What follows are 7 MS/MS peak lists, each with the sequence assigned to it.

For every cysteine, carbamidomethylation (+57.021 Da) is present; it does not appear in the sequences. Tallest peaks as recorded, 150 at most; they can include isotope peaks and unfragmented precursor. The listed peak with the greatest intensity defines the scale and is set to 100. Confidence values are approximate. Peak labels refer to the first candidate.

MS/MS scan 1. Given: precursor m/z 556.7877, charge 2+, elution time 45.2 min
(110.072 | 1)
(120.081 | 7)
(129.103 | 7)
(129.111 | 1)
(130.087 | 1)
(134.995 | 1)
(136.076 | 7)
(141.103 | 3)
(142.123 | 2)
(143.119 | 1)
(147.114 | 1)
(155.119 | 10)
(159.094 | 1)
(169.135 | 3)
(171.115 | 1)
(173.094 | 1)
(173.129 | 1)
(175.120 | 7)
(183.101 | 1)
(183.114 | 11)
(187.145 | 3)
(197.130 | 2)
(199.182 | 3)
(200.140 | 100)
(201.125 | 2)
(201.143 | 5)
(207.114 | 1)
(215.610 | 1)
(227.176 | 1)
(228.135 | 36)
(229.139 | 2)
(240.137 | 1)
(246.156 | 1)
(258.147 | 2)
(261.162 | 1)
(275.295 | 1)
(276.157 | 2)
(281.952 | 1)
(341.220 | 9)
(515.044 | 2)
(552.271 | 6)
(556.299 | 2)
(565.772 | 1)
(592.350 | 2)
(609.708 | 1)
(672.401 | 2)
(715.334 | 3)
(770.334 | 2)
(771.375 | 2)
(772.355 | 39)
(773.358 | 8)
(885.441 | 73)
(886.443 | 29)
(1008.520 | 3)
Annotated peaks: 120.081 = F immonium, 129.103 = y1-H2O, 130.087 = y1-NH3, 136.076 = Y immonium, 143.119 = internal IG-CO, 147.114 = y1, 171.115 = internal IG, 199.182 = internal II-CO, 200.140 = a2, 201.143 = a2 isotope, 227.176 = internal II, 228.135 = b2, 229.139 = b2 isotope, 258.147 = y2-H2O, 276.157 = y2, 341.220 = b3, 552.271 = y4, 715.334 = y5, 772.355 = y6, 773.358 = y6 isotope, 885.441 = y7, 886.443 = y7 isotope
Ranking:
#1 NIIGYFEQ[+0.9840]K	confident, 99%
Matched intensity: 82%; Protein match: Endoplasmic reticulum resident protein 44 (ERP44, Q9BS26); Protein's organism: Homo sapiens; Precursor neutral mass: 1111.561 Da

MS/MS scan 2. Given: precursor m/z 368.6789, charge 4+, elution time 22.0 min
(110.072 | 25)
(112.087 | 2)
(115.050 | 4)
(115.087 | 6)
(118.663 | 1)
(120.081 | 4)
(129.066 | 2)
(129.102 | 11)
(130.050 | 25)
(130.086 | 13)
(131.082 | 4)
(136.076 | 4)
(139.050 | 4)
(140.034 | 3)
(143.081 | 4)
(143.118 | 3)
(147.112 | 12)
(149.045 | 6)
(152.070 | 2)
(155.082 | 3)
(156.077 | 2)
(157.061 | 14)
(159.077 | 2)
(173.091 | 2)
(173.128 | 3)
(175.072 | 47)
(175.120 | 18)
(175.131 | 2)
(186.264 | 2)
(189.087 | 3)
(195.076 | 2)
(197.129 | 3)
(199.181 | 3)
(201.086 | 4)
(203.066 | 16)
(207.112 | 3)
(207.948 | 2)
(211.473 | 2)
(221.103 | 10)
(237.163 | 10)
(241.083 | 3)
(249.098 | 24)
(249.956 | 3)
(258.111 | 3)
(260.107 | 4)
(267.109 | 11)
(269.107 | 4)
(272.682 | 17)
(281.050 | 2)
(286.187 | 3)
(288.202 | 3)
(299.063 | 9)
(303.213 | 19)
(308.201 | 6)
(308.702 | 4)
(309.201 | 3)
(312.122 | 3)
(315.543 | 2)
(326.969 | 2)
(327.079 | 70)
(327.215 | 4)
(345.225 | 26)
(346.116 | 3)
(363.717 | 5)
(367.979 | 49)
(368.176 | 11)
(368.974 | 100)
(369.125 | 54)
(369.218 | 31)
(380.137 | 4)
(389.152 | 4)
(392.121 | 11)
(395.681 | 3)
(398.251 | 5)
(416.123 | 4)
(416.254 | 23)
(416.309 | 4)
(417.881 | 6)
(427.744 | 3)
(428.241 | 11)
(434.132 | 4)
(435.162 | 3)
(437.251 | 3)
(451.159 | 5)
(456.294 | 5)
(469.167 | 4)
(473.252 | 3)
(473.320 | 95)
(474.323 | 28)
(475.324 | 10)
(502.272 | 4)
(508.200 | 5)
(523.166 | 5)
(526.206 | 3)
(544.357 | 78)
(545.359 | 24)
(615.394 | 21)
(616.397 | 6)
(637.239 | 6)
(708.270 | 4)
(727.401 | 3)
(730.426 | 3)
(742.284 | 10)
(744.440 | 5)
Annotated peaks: 110.072 = H immonium, 112.087 = R-NH3 immonium, 115.087 = internal AA-CO, 129.066 = internal AG, 129.102 = y1-H2O, 130.086 = y1-NH3, 143.081 = internal AA, 147.112 = y1, 173.091 = internal EA-CO, 175.072 = a2, 201.086 = internal EA, 203.066 = b2, 237.163 = y4 2+, 249.098 = internal EH-H2O, 258.111 = internal QE, 260.107 = internal MQ, 267.109 = internal EH, 269.107 = internal HM, 272.682 = y5 2+, 286.187 = y2-NH3, 303.213 = y2, 308.201 = y6 2+, 308.702 = y6 2+ isotope, 327.215 = internal GIR, 363.717 = y7-H2O 2+, 389.152 = internal MQE, 398.251 = internal AGIR, 427.744 = y8-H2O 2+, 428.241 = y8-NH3 2+, 451.159 = b4-H2O, 456.294 = y4-NH3, 469.167 = b4, 473.320 = y4, 474.323 = y4 isotope, 475.324 = y4 2nd isotope, 502.272 = y9 2+, 526.206 = internal EHMQ, 544.357 = y5, 545.359 = y5 isotope, 615.394 = y6, 616.397 = y6 isotope, 744.440 = y7
Ranking:
#1 DSEHMQEAAGIRK	confident, 99%
Matched intensity: 48%; Protein match: Cortistatin (CORT, O00230); Protein's organism: Homo sapiens; Precursor neutral mass: 1470.686 Da

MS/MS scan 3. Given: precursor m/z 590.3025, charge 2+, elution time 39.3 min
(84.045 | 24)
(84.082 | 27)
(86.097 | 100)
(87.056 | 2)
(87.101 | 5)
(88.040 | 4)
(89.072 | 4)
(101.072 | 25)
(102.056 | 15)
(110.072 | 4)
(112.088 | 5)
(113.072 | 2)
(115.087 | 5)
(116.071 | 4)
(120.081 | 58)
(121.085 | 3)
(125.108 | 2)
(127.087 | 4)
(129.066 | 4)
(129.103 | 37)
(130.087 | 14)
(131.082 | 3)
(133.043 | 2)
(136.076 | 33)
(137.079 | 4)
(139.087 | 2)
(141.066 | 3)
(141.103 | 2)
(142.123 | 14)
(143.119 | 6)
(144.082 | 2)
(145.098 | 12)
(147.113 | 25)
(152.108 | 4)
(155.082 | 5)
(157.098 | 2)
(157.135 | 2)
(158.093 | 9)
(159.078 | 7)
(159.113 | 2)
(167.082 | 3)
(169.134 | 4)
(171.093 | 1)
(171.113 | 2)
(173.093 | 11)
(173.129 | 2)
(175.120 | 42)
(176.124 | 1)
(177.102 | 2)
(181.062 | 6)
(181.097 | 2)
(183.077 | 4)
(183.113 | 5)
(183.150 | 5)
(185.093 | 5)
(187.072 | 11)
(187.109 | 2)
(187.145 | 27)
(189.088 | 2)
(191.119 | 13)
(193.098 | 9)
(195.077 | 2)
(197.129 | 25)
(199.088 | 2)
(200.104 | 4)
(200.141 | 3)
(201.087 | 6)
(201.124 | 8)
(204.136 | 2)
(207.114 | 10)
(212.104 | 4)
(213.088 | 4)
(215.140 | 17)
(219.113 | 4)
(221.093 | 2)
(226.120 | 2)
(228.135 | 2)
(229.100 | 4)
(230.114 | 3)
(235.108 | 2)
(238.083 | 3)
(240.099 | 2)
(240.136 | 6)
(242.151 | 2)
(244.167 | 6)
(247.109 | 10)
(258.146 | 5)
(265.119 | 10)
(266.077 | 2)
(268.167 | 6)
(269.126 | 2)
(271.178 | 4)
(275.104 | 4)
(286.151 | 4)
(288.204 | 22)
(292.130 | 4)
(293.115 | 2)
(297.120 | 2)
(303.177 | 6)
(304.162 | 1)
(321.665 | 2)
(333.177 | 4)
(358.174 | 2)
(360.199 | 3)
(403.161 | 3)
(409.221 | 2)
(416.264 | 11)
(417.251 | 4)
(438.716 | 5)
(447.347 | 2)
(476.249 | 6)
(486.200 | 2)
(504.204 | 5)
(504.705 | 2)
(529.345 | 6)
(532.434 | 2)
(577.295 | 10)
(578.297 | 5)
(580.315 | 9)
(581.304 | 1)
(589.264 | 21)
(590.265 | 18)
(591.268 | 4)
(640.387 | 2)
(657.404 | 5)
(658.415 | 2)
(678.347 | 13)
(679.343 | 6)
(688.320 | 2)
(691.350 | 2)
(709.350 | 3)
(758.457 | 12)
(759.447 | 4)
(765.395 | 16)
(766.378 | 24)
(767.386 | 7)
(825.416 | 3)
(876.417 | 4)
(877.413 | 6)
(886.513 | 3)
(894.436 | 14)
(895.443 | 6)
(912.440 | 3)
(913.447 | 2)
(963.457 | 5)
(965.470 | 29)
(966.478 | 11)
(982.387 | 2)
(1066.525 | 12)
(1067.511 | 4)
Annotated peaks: 84.045 = E-H2O immonium, 86.097 = L/I immonium, 87.101 = L/I immonium isotope, 101.072 = Q immonium, 102.056 = E immonium, 112.088 = R-NH3 immonium, 136.076 = Y immonium, 137.079 = Y immonium isotope, 158.093 = y1-NH3, 175.120 = y1, 176.124 = y1 isotope, 187.145 = a2, 197.129 = b2-H2O, 215.140 = b2, 268.167 = b3-H2O, 271.178 = y2-NH3, 288.204 = y2, 358.174 = internal TAQG, 417.251 = y3, 438.716 = y7-H2O 2+, 580.315 = y4, 581.304 = p-H2O 2+, 691.350 = y5-H2O, 709.350 = y5, 766.378 = y6, 767.386 = y6 isotope, 876.417 = y7-H2O, 877.413 = y7-NH3, 894.436 = y7, 895.443 = y7 isotope, 965.470 = y8, 966.478 = y8 isotope, 1066.525 = y9
Ranking:
#1 ITAQGQ[+0.9840]YELR	probable, 95%
Matched intensity: 43%; Protein match: Tenascin (TNC, P24821); Protein's organism: Homo sapiens; Precursor neutral mass: 1178.590 Da

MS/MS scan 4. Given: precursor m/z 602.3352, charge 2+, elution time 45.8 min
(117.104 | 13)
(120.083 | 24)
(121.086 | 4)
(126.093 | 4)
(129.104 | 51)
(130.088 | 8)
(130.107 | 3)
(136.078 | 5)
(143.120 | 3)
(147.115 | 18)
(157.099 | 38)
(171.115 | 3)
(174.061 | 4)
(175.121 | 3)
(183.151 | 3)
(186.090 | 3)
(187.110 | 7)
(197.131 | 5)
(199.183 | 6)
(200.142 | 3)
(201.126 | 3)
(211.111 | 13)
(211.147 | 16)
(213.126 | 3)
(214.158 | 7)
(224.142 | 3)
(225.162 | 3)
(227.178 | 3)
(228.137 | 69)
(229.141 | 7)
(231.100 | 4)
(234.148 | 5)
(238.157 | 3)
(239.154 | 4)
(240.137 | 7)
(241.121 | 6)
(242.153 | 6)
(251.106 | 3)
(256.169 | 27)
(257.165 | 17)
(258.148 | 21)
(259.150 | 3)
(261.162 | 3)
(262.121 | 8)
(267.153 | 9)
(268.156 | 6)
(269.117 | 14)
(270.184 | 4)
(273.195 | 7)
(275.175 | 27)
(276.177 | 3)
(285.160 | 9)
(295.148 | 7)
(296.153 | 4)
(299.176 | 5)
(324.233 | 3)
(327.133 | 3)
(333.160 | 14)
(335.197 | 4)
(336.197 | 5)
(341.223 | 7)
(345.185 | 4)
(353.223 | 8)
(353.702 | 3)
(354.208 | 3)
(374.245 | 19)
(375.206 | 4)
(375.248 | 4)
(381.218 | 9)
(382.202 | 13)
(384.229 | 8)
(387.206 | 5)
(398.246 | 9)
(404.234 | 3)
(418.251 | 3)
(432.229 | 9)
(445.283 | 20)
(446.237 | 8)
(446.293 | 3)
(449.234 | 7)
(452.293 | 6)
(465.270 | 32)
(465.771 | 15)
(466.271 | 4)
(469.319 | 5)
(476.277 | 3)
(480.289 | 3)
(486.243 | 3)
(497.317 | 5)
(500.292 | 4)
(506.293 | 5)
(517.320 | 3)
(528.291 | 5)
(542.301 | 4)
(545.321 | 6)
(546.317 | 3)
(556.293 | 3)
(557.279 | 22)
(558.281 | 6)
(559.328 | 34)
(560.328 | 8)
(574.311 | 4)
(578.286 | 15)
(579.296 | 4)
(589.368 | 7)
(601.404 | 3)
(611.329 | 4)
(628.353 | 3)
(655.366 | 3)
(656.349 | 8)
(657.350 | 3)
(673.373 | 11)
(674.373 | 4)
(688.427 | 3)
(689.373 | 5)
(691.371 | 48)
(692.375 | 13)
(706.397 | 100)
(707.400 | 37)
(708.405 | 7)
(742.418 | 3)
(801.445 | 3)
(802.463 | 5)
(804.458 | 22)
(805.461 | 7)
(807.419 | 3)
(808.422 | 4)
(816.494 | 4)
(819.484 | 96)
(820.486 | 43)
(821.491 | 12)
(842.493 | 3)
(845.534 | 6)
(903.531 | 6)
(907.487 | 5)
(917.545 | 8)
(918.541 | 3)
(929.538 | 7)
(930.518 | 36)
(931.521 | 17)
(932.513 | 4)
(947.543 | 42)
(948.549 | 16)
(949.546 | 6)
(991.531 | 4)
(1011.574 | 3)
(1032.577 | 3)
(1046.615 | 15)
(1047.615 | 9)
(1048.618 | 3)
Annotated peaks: 120.083 = F immonium, 121.086 = F immonium isotope, 129.104 = a2, 130.088 = y1-NH3, 130.107 = a2 isotope, 143.120 = internal AV-CO, 147.115 = y1, 157.099 = b2, 171.115 = internal AV, 186.090 = internal NA, 200.142 = internal VQ-CO, 214.158 = internal QL-CO, 228.137 = internal VQ, 229.141 = internal VQ isotope, 238.157 = b3-H2O, 242.153 = internal QL, 256.169 = b3, 257.165 = y2-H2O, 258.148 = y2-NH3, 259.150 = y2-NH3 isotope, 261.162 = internal LF, 262.121 = internal FN, 275.175 = y2, 276.177 = y2 isotope, 285.160 = internal NAV, 299.176 = internal AVQ, 333.160 = internal FNA, 341.223 = internal VQL, 345.185 = y6-NH3 2+, 353.702 = y6 2+, 374.245 = y3, 375.206 = internal LFN, 375.248 = y3 isotope, 384.229 = b4, 432.229 = internal FNAV, 445.283 = y4, 469.319 = a5, 480.289 = b5-NH3, 497.317 = b5, 542.301 = y5-NH3, 559.328 = y5, 560.328 = y5 isotope, 689.373 = y6-NH3, 706.397 = y6, 707.400 = y6 isotope, 708.405 = y6 2nd isotope, 802.463 = y7-NH3, 819.484 = y7, 820.486 = y7 isotope, 821.491 = y7 2nd isotope, 930.518 = y8-NH3, 931.521 = y8-NH3 isotope, 947.543 = y8, 948.549 = y8 isotope, 949.546 = y8 2nd isotope, 1046.615 = y9, 1047.615 = y9 isotope, 1048.618 = y9 2nd isotope
Ranking:
#1 GVVQLFNAVQK isolated at M+1	probable, 90%
Matched intensity: 62%; Protein match: RRP15-like protein (RRP15, Q9Y3B9); Protein's organism: Homo sapiens; Precursor neutral mass: 1202.656 Da (M+1 peak)

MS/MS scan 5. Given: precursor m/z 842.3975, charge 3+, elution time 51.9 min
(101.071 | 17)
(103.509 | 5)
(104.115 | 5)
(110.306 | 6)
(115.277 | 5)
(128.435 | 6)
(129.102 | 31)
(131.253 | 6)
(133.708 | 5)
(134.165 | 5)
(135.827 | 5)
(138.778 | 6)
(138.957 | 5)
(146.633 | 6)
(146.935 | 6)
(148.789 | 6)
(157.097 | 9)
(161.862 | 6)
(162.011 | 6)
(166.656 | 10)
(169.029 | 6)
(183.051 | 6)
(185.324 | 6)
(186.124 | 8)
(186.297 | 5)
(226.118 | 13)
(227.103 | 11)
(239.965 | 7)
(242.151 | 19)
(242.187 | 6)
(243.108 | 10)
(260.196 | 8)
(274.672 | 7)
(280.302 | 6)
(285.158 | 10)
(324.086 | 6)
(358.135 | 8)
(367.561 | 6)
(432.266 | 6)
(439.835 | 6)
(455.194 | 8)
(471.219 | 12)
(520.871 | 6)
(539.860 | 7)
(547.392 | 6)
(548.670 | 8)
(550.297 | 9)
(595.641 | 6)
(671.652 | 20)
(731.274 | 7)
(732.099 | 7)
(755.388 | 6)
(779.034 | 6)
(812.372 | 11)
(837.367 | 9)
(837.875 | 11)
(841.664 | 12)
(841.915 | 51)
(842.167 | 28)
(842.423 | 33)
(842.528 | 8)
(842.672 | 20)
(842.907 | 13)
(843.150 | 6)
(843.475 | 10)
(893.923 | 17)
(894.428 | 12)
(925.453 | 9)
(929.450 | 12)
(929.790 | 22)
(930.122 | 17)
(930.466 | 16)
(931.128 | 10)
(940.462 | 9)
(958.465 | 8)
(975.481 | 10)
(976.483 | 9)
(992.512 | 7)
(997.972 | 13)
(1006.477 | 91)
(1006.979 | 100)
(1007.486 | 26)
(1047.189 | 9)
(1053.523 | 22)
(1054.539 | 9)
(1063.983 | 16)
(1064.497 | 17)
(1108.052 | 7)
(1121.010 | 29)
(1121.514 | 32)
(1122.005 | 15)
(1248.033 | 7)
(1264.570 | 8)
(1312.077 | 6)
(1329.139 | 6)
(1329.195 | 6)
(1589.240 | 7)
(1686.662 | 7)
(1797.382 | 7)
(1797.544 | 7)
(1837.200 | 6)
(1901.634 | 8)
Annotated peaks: 101.071 = Q immonium, 129.102 = a1, 157.097 = b1, 285.158 = b2, 358.135 = internal QND, 812.372 = y6, 837.367 = y13 2+, 837.875 = y13 2+ isotope, 893.923 = y14 2+, 894.428 = y14 2+ isotope, 925.453 = y7, 997.972 = y16-NH3 2+, 1006.477 = y16 2+, 1006.979 = y16 2+ isotope, 1007.486 = y16 2+ 2nd isotope, 1053.523 = y8, 1063.983 = y17 2+, 1121.010 = y18 2+, 1121.514 = y18 2+ isotope
Ranking:
#1 [+43.0058]-LQNDPQLEAEYQQLQEDHQR	probable, 90%
Matched intensity: 38%; Protein match: Periplakin (PPL, O60437); Protein's organism: Homo sapiens; Precursor neutral mass: 2524.171 Da

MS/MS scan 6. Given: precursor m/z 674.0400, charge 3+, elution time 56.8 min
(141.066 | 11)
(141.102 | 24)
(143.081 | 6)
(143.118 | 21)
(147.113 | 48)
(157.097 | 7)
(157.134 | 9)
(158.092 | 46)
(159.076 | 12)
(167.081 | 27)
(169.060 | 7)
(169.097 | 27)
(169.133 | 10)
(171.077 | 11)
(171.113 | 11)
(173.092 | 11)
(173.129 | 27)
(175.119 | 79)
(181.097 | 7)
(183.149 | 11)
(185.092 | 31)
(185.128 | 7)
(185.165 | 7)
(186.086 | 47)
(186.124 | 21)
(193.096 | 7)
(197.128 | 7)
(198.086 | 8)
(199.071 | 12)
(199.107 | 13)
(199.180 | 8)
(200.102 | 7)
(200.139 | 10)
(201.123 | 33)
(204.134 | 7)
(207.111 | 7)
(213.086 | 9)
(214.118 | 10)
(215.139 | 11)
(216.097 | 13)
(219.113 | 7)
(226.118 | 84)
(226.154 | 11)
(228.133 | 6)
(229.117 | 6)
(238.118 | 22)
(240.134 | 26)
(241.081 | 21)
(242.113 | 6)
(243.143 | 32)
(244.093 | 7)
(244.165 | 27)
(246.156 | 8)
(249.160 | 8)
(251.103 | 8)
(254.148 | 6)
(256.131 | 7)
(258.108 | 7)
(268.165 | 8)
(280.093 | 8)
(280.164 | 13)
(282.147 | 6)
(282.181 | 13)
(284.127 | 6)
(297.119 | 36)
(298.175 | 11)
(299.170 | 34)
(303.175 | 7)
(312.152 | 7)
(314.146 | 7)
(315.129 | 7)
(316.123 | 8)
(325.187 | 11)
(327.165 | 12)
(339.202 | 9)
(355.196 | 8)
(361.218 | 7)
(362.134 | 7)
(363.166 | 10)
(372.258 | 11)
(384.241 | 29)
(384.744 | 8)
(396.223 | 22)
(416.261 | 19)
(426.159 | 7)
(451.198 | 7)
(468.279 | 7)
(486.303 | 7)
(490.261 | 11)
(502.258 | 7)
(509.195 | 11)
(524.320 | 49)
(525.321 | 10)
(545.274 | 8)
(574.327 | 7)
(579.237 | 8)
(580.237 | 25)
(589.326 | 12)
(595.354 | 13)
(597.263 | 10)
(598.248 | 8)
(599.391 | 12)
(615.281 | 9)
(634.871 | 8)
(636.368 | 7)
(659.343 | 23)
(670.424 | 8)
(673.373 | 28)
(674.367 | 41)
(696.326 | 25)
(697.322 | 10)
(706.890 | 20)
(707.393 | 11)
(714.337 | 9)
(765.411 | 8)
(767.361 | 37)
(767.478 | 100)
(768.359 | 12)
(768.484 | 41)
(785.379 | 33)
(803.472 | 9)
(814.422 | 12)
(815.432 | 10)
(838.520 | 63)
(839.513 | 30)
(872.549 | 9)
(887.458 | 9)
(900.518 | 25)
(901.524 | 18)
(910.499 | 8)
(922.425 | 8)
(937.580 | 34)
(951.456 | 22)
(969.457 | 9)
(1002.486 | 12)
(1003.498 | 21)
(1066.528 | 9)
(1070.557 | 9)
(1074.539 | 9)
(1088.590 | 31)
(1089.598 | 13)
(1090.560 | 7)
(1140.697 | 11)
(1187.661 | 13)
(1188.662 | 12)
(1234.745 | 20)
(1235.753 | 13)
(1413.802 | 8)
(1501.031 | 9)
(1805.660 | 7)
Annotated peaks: 147.113 = y1, 158.092 = a2, 169.060 = b2-NH3, 186.086 = b2, 226.154 = y2-H2O, 238.118 = internal APS-H2O, 240.134 = internal APA, 244.165 = y2, 256.131 = internal APS, 268.165 = internal VAP, 280.164 = internal PSL-H2O, 282.181 = internal PAL, 297.119 = b3-NH3, 298.175 = internal PSL, 299.170 = internal ALN, 314.146 = b3, 315.129 = internal GQE, 339.202 = internal AVAP, 355.196 = internal VAPS, 372.258 = y3, 384.241 = y7 2+, 384.744 = y7 2+ isotope, 396.223 = internal PALN, 426.159 = b4-NH3, 468.279 = internal PSLVA, 486.303 = y4, 524.320 = internal PALNK, 525.321 = internal PALNK isotope, 597.263 = b6-H2O, 598.248 = b6-NH3, 599.391 = y5, 615.281 = b6, 670.424 = y6, 696.326 = b7-H2O, 714.337 = b7, 767.361 = b8-H2O, 767.478 = y7, 768.359 = b8-H2O isotope, 768.484 = y7 isotope, 785.379 = b8, 838.520 = y8, 937.580 = y9, 951.456 = b10-H2O, 969.457 = b10, 1234.745 = y12, 1235.753 = y12 isotope
Ranking:
#1 QGQETAVAPSLVAPALNKPK isolated at M+1	probable, 90%
Matched intensity: 41%; Protein match: Microtubule-associated protein RP/EB family member 1 (MAPRE1, Q15691); Protein's organism: Homo sapiens; Precursor neutral mass: 2019.098 Da (M+1 peak)

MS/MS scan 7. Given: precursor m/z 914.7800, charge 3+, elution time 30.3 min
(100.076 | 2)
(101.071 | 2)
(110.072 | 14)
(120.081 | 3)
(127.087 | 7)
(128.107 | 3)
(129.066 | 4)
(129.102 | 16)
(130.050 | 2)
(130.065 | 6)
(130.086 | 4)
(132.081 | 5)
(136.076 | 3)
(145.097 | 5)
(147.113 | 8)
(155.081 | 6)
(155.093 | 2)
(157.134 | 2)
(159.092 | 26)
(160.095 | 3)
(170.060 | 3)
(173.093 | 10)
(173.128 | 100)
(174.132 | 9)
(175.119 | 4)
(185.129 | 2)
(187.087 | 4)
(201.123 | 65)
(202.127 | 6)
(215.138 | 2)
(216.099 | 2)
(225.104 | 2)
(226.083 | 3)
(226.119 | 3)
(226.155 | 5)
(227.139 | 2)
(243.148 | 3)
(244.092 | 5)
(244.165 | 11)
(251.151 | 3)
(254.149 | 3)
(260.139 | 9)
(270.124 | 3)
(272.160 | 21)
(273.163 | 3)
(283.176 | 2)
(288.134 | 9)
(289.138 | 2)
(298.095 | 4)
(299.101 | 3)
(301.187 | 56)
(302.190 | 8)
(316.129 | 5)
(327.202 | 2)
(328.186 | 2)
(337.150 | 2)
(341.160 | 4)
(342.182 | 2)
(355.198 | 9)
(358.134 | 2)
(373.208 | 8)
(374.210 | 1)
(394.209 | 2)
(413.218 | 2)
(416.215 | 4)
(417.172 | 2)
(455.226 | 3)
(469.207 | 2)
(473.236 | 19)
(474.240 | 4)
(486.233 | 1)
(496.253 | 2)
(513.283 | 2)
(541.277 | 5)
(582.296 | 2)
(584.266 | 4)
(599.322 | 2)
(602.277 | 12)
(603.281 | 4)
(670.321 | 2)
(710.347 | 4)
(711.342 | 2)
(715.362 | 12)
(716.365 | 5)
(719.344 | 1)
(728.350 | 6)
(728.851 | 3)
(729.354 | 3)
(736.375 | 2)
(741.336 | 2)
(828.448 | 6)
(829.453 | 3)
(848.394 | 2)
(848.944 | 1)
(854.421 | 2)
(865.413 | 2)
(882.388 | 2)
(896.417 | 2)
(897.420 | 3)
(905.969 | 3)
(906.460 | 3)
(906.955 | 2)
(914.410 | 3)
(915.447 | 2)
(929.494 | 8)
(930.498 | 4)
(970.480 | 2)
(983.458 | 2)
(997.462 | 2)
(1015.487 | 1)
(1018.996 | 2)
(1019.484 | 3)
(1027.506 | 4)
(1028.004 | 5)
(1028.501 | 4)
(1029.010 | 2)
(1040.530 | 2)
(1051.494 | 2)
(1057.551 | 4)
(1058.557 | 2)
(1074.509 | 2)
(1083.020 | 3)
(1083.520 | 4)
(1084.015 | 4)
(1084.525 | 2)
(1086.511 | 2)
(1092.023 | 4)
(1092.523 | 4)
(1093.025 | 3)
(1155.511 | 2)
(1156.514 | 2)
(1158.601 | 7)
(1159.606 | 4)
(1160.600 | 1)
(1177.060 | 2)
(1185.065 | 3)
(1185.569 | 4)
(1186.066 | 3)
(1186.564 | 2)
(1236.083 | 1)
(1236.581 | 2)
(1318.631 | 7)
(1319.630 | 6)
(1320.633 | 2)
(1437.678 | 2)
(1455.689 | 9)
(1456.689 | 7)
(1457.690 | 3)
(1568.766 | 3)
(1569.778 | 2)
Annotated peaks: 101.071 = Q immonium, 110.072 = H immonium, 127.087 = internal GP-CO, 129.102 = y1-H2O, 130.086 = y1-NH3, 145.097 = internal AT-CO, 147.113 = y1, 155.081 = internal GP, 157.134 = internal LA-CO, 159.092 = W immonium, 160.095 = W immonium isotope, 173.093 = internal AT, 173.128 = a2, 174.132 = a2 isotope, 185.129 = internal LA, 201.123 = b2, 202.127 = b2 isotope, 215.138 = internal TL, 216.099 = internal EN-CO, 226.083 = internal EN-H2O, 226.155 = y2-H2O, 227.139 = y2-NH3, 244.092 = internal EN, 244.165 = y2, 251.151 = internal IH, 254.149 = b3-H2O, 260.139 = internal TW-CO, 270.124 = internal TW-H2O, 272.160 = b3, 273.163 = b3 isotope, 283.176 = y3-H2O, 288.134 = internal TW, 289.138 = internal TW isotope, 298.095 = internal HC, 301.187 = y3, 302.190 = y3 isotope, 316.129 = internal WE, 355.198 = b4-H2O, 358.134 = internal NEN, 373.208 = b4, 374.210 = b4 isotope, 416.215 = y4, 455.226 = y5-H2O, 473.236 = y5, 474.240 = y5 isotope, 486.233 = internal NENK, 541.277 = b5-H2O, 584.266 = y6-H2O, 602.277 = y6, 603.281 = y6 isotope, 670.321 = b6-H2O, 715.362 = y7, 716.365 = y7 isotope, 719.344 = y13-H2O 2+, 728.350 = y13 2+, 728.851 = y13 2+ isotope, 729.354 = y13 2+ 2nd isotope, 828.448 = y8, 829.453 = y8 isotope, 848.944 = y15 2+, 929.494 = y9, 930.498 = y9 isotope, 970.480 = y17 2+, 1018.996 = y18-NH3 2+, 1027.506 = y18 2+, 1028.004 = y18 2+ isotope, 1028.501 = y18 2+ 2nd isotope, 1029.010 = y18 2+ 3rd isotope, 1040.530 = y10-NH3, 1057.551 = y10, 1058.557 = y10 isotope, 1083.020 = y19-H2O 2+, 1083.520 = y19-NH3 2+, 1084.015 = y19-NH3 2+ isotope, 1084.525 = y19-NH3 2+ 2nd isotope, 1092.023 = y19 2+, 1092.523 = y19 2+ isotope, 1093.025 = y19 2+ 2nd isotope, 1158.601 = y11, 1159.606 = y11 isotope, 1160.600 = y11 2nd isotope, 1185.065 = y20 2+, 1185.569 = y20 2+ isotope, 1186.066 = y20 2+ 2nd isotope, 1186.564 = y20 2+ 3rd isotope, 1318.631 = y12, 1319.630 = y12 isotope, 1320.633 = y12 2nd isotope, 1437.678 = y13-H2O, 1455.689 = y13, 1456.689 = y13 isotope, 1457.690 = y13 2nd isotope, 1568.766 = y14, 1569.778 = y14 isotope
Ranking:
#1 SLATWENENKIHCTQTLLEGDGPK isolated at M+1	probable, 90%
Matched intensity: 84%; Protein match: Cellular retinoic acid-binding protein 1 (CRABP1, P29762); Protein's organism: Homo sapiens; Precursor neutral mass: 2741.318 Da (M+1 peak)

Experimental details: Organism: Homo sapiens. Digested with trypsin. MS/MS fragmentation: HCD.